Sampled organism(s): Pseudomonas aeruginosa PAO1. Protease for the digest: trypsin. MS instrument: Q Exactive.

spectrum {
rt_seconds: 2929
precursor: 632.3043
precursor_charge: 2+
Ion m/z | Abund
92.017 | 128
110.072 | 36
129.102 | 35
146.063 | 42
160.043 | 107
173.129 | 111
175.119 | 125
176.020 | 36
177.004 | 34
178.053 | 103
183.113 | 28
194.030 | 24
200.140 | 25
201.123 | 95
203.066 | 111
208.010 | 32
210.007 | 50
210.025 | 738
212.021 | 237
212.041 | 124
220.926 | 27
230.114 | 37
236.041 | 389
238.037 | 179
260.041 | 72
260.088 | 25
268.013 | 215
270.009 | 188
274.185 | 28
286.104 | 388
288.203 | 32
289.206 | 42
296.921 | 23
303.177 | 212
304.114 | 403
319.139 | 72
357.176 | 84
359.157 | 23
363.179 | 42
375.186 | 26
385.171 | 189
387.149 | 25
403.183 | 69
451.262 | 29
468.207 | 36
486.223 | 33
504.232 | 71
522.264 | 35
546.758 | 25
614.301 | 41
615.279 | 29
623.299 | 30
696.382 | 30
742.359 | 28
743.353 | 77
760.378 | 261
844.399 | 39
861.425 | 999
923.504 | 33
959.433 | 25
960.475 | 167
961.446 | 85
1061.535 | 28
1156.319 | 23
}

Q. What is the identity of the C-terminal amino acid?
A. It is arginine (R).

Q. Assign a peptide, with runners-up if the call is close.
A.
#1 SDTVTQPTAGMR (firm)

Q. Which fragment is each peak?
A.
* 861.425 = y8
* 304.114 = b3
* 286.104 = b3-H2O
* 760.378 = y7
* 385.171 = b4-H2O
* 175.119 = y1
* 173.129 = int TV-CO
* 203.066 = b2
* 201.123 = int TV
* 743.353 = y7-NH3
* 504.232 = b5
* 403.183 = b4
* 363.179 = y3
* 844.399 = y8-NH3
* 230.114 = int TQ
* 522.264 = y10-H2O(2+)
* 486.223 = b5-H2O
* 623.299 = prec-H2O(2+)
* 742.359 = y7-H2O
* 1061.535 = y10
* 183.113 = int TV-H2O
* 375.186 = a4

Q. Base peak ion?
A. The signal at m/z 861.425 corresponds to y8, namely the last 8 residues (TQPTAGMR), charge 1+.

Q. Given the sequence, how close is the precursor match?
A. +1.2 ppm, based on a calculated m/z of 632.3035.

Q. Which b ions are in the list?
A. b2, b3, b4 and b5.

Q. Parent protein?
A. Low specificity L-threonine aldolase (PA0902, G3XD13), residues 8 to 19.